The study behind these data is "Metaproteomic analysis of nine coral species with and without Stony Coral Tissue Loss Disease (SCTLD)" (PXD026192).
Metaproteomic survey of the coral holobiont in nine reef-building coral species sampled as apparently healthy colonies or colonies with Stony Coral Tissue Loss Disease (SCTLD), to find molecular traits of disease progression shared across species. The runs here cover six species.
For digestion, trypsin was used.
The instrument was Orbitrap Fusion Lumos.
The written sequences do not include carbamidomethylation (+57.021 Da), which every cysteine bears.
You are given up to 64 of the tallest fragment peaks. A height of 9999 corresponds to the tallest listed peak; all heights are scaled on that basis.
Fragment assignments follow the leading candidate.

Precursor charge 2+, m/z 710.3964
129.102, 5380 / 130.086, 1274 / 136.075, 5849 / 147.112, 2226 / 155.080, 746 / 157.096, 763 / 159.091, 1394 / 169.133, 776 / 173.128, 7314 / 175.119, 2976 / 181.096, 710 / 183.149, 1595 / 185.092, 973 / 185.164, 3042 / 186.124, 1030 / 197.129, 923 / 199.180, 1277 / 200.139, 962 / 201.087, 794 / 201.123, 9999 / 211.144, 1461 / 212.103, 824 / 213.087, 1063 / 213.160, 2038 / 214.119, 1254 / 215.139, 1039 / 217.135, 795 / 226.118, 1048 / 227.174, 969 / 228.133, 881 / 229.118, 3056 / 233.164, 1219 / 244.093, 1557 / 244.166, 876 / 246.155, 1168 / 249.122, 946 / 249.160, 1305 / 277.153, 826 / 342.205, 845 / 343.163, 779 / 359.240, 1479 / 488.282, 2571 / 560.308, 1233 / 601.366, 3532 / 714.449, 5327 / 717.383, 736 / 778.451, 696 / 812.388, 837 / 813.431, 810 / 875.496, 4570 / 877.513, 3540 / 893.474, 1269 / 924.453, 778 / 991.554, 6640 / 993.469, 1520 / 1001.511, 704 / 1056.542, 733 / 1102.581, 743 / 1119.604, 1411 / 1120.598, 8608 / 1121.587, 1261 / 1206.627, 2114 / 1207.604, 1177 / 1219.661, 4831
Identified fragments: y1 +R 175.119; y2 +A 246.155; y3 +I 359.240; y4 +E 488.282; y5 +L 601.366; y6 +L 714.449; y7 +Y 877.513; y8 +N 991.554; y9 +E 1120.598; y10 +V 1219.661; b2 +SL 201.123; y9-18 1102.581; a2 173.128; internal-LV-28 185.164; internal-LL-28 199.180; internal-LV 213.160; internal-LL 227.174; internal-VE 229.118; internal-EN 244.093; internal-YL-28 249.160; internal-YL 277.153; internal-VEN 343.163; Imm-Y 136.075
Matches:
- SLVENYLLEIAR, very strong, 99%
Elemental formula: C64H106N16O20
Theoretical neutral mass: 1418.7769 Da
Backbone bonds with an ion: 10 of 11
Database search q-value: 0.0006
Residues whose order the peaks leave open: S1-L2